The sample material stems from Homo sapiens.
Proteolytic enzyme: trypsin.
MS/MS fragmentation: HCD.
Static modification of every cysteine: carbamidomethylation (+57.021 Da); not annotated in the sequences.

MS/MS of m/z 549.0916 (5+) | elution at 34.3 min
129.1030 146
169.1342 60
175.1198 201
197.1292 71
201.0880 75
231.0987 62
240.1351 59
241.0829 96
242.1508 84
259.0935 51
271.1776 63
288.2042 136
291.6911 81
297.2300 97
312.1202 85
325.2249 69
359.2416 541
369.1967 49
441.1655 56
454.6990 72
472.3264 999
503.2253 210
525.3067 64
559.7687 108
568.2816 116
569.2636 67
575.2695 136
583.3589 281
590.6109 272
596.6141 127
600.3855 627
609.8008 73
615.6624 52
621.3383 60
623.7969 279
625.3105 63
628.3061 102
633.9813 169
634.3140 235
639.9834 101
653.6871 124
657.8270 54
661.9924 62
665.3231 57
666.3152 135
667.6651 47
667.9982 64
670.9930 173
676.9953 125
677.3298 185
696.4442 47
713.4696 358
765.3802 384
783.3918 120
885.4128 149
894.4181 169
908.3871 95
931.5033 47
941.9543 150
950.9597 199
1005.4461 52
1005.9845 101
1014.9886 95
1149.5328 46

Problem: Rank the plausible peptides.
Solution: EEAEKPVPPASHRDEDLQLQLALR [99%]

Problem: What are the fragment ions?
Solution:
169.13,PV-CO internal
175.12,y1
197.13,PV internal
201.09,EA internal
231.10,a2
241.08,b2-H2O
242.15,LQ internal
259.09,b2
271.18,y2-NH3
288.20,y2
312.12,b3-H2O
325.22,KPV internal
359.24,y3
441.17,b4-H2O
472.33,y4
559.77,b11-NH3^2+
569.26,b5-H2O
583.36,y5-NH3
596.61,b16^3+
600.39,y5
621.34,y16^3+
628.31,b12-NH3^2+
634.31,b17^3+
653.69,y17^3+
666.32,b6-H2O
677.00,b18^3+
677.33,b18^3+ 13C
696.44,y6-NH3
713.47,y6
765.38,b7-H2O
783.39,b7
885.41,b16-H2O^2+
894.42,b16^2+
931.50,y16^2+
941.95,b17-H2O^2+
950.96,b17^2+
1005.98,b18-H2O^2+
1014.99,b18^2+

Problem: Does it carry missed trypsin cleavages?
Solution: Total missed: 1 (after R13).